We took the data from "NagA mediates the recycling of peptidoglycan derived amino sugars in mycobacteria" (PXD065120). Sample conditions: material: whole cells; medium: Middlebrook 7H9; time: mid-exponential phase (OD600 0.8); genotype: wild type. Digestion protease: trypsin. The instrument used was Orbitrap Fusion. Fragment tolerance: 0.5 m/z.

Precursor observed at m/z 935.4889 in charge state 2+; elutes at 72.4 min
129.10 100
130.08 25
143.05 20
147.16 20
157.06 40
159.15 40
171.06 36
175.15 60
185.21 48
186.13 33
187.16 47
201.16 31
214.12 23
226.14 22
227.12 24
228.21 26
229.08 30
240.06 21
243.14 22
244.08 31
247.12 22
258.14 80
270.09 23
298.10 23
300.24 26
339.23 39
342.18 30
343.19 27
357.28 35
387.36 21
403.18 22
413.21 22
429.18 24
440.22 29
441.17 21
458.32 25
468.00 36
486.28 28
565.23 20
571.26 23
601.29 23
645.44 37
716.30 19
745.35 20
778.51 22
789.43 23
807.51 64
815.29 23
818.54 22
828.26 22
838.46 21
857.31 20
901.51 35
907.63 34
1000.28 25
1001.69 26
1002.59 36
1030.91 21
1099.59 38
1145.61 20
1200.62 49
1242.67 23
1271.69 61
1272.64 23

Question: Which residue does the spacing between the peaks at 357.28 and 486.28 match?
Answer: That is a gap of 129.00, so it matches glutamate (E) (residue mass 129.04).

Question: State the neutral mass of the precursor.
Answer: 1868.963 Da, the result of (m/z minus 1.00728) times 2.

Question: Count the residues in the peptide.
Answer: 17 residues long.

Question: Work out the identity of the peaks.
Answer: 175.15 (y_1 +R) | 403.18 (y_3 +LD) | 807.51 (y_7) | 1099.59 (y_9 +YE) | 1200.62 (y_10 +T) | 1271.69 (y_11 +A) | 187.16 (b_2 +SV) | 258.14 (b_3 +A) | 357.28 (b_4 +V) | 486.28 (b_5 +E) | 157.06 (y_1-H2O) | 789.43 (y_7-H2O) | 339.23 (b_4-H2O) | 159.15 (a_2) | 458.32 (a_5) | 1272.64 (y_11 isotope)

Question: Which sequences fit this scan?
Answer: SVAVEIATYEGPIHLDR, 0.99

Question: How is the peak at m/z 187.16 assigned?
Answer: m/z 187.16 corresponds to b_2, i.e. the first 2 residues (SV), charge 1+.

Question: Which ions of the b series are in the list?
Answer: b2, b3, b4 and b5.